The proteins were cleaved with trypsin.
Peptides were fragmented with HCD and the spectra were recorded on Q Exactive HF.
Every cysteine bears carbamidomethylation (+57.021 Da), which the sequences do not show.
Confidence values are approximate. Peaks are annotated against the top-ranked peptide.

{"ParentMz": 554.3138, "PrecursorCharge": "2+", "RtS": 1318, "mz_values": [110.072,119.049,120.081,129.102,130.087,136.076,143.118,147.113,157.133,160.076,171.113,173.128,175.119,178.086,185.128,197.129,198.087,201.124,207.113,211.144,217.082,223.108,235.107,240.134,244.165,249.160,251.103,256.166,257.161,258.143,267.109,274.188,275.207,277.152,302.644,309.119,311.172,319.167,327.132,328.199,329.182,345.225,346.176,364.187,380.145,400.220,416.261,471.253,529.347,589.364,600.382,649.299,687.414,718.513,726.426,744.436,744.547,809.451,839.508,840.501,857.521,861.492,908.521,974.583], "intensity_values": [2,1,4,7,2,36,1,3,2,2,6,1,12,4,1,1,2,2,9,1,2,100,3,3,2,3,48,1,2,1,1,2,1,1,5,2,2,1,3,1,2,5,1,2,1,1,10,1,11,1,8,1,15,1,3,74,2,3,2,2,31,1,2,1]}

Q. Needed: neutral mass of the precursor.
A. The calculation (m/z − 1.00728) × 2 returns 1106.613 Da.

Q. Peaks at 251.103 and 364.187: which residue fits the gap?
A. The gap amounts to 113.084; the matching residue is leucine or isoleucine (L/I) at residue mass 113.084.

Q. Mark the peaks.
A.
175.12 → y1+ +R
274.19 → y2+ +V
345.23 → y3+ +A
416.26 → y4+ +A
529.35 → y5+ +L
600.38 → y6+ +A
687.41 → y7+ +S
744.44 → y8+ +G
857.52 → y9+ +I
251.10 → b2+ +SY
364.19 → b3+ +I
257.16 → y2-NH3+
328.20 → y3-NH3+
726.43 → y8-H2O+
839.51 → y9-H2O+
840.50 → y9-NH3+
346.18 → b3-H2O+
223.11 → a2+
143.12 → int IG-CO
157.13 → int AL-CO
171.11 → int IG
185.13 → int AL
240.13 → int IGS-H2O
256.17 → int ALA
258.14 → int IGS
329.18 → int IGSA
136.08 → Imm-Y

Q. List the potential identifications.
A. SYIGSALAAVR
ID confidence: 99%

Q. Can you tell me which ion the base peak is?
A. m/z 223.108 is assigned as a2+, that is, the first 2 residues (SY), charge 1+, minus CO.